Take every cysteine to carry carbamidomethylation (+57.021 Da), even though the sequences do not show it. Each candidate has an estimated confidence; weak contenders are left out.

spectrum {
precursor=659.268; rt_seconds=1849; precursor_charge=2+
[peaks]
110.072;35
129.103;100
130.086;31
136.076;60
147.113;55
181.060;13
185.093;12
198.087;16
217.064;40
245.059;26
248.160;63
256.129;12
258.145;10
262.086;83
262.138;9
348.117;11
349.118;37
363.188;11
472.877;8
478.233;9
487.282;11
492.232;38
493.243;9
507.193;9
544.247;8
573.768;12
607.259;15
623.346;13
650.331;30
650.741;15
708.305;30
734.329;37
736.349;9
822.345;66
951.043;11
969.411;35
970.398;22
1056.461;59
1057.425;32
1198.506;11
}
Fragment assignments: {"y1-H2O": 129.103, "y1-NH3": 130.086, "y1": 147.113, "b2-CH4SO": 198.087, "b2-NH3": 245.059, "y2": 248.160, "b2": 262.086, "b3": 349.118, "y3": 363.188, "y4": 492.232, "y5": 607.259, "y6": 708.305, "y7": 822.345, "y8": 969.411, "y9": 1056.461}
Assignment: M[Oxidation]NSFNTDEDTK
Confidence: 99%
Elemental formula: C52H80N14O24S
Intensity explained: 60%
Protein: UTP--glucose-1-phosphate uridylyltransferase (UGP2, Q16851)
Residues: 162-172
Species: Homo sapiens
Measured neutral mass: 1316.521 Da

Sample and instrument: Sample source (organism): Homo sapiens. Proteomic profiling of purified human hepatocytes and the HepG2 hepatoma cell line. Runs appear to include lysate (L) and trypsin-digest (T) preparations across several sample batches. Conditions of this sample: method: Q Exactive, LC-MS/MS. The spectra were recorded with HCD fragmentation.